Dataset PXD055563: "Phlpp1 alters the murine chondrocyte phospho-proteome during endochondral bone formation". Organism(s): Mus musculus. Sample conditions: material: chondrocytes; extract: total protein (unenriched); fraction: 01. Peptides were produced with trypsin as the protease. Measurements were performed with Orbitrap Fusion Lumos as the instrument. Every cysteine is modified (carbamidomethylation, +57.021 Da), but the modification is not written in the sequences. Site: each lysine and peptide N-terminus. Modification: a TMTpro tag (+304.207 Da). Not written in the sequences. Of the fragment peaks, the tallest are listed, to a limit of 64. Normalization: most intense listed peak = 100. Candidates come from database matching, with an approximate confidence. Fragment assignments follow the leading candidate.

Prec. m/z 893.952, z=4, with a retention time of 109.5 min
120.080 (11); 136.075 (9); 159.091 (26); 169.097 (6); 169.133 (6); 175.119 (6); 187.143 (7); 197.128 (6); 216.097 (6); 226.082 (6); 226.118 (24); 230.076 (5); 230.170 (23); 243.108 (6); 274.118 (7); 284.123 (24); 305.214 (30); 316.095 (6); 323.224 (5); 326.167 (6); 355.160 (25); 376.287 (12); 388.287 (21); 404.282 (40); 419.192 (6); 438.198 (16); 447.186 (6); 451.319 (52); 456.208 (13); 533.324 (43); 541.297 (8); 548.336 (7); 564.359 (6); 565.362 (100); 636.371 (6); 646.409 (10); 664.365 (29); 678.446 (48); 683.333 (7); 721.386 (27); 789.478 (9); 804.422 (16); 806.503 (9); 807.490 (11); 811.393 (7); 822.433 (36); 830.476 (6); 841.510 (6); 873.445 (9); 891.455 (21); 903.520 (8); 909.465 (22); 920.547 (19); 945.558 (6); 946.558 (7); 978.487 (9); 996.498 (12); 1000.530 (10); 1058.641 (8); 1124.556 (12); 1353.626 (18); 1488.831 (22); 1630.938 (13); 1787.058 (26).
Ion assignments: y1 +K 451.319 | y2 +N 565.362 | y3 +I 678.446 | y4 +Q 806.503 | y5 +N 920.547 | y10 1488.831 | b1 +V 404.282 | b2 +E 533.324 | b3 +M 664.365 | b4 +G 721.386 | b5 +T 822.433 | b6 +S 909.465 | b7 +S 996.498 | b8 +Q 1124.556 | b10 +ND 1353.626 | y2-NH3 548.336 | y4-NH3 789.478 | y5-NH3 903.520 | b5-H2O 804.422 | b6-H2O 891.455 | b7-H2O 978.487 | a1 376.287 | a3 636.371 | internal SQ 216.097 | internal PQ 226.118 | internal ND 230.076 | internal QN 243.108 | internal SW 274.118 | internal PQE 355.160 | internal PQET 456.208 | internal PQETLN 683.333 | imm(W) 159.091 | intact tag 305.214
Peptide call: VEMGTSSQNDVDMSWIPQETLNQINK
P(correct): 99%
Mods: only the fixed ones; Bonds covered: 15 of 25; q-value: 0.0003; Protein: Translocon-associated protein subunit alpha (Ssr1, Q9CY50); Residues: 241-266; Measured neutral mass: 3571.779 Da; Residues the ladder does not order: N9-D10, V11-I16, P17-L21
Likely interfering peptide: VLEALDLYNK, charge 2, m/z 893.53; its peaks: b3 646.409 | y4 841.510 | b6 945.558 | b7 1058.641